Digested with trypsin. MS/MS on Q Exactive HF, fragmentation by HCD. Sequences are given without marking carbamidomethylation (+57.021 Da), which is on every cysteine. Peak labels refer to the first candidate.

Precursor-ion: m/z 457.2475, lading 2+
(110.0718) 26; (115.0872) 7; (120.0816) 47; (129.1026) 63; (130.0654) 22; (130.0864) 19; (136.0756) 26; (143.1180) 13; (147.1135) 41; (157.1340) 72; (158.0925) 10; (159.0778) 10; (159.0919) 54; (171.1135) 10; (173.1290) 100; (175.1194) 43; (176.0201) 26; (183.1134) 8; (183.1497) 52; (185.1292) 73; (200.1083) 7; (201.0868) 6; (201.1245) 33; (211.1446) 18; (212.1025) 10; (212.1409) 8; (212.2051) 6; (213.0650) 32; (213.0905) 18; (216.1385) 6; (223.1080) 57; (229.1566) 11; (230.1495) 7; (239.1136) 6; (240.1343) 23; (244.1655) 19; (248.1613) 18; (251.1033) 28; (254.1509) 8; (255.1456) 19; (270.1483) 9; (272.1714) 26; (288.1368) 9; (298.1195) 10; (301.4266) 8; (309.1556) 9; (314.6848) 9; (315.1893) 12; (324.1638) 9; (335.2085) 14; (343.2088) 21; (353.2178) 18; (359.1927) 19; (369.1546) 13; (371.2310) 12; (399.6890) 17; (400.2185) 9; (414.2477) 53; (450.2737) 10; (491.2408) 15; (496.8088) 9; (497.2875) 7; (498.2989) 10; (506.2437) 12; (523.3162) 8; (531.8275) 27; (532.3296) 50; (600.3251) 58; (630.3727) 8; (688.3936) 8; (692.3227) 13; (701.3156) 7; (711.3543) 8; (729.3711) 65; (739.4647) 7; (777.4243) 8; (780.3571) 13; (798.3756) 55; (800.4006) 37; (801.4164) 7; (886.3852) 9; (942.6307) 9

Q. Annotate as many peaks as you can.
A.
y1 +R 175.1194
y2 +P 272.1714
y3 +A 343.2088
y4 +A 414.2477
y5 +W 600.3251
y6 +E 729.3711
y7 +A 800.4006
b2 +LA 185.1292
y1-NH3 158.0925
y2-NH3 255.1456
y6-H2O 711.3543
a2 157.1340
internal-AAP 240.1343
immonium W 159.0919

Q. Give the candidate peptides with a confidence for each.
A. LAEWAAPR (99%)